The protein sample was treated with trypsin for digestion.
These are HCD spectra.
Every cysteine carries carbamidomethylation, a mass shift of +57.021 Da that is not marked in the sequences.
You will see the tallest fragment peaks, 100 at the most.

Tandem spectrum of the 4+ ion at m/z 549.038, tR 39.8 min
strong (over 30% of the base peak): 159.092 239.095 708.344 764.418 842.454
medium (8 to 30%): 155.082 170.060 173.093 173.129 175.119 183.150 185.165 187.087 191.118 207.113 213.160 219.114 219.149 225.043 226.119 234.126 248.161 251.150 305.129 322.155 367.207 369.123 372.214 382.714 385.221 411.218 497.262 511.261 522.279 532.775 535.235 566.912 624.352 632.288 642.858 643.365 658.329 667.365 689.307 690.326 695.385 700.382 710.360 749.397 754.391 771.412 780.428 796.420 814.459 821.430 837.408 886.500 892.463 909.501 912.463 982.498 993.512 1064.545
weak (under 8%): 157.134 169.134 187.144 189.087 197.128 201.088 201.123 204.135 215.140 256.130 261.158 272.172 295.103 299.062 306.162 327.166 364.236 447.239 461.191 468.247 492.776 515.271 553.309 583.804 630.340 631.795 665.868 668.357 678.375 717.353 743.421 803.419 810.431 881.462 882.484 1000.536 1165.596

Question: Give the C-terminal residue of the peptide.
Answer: Lysine (K)

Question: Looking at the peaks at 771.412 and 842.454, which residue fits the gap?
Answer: A difference of 71.042 is observed; it matches alanine (A), residue mass 71.037.

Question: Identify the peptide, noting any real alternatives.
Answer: FAGRPELAWTATAIGEHHTK - 99%

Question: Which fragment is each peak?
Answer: y2 (248.161); y3 (385.221); y4 (522.279); y6 (708.344); y7 (821.430); y7++ (411.218); y8 (892.463); y9 (993.512); y9++ (497.262); y10 (1064.545); y10++ (532.775); y11 (1165.596); y16++ (881.462); b2 (219.114); b6 (658.329); b7 (771.412); b8 (842.454); y3-H2O (367.207); y6-H2O (690.326); y7-H2O (803.419); b7-NH3 (754.391); a2 (191.118); a6 (630.340); a7 (743.421); a8 (814.459); internal GEHH (461.191); imm W (159.092)

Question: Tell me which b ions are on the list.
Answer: b2, b6, b7 and b8.

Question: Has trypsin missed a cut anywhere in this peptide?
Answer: Missed cleavages: none.

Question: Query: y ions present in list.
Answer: y2, y3, y4, y6, y7, y8, y9, y10, y11 and y16.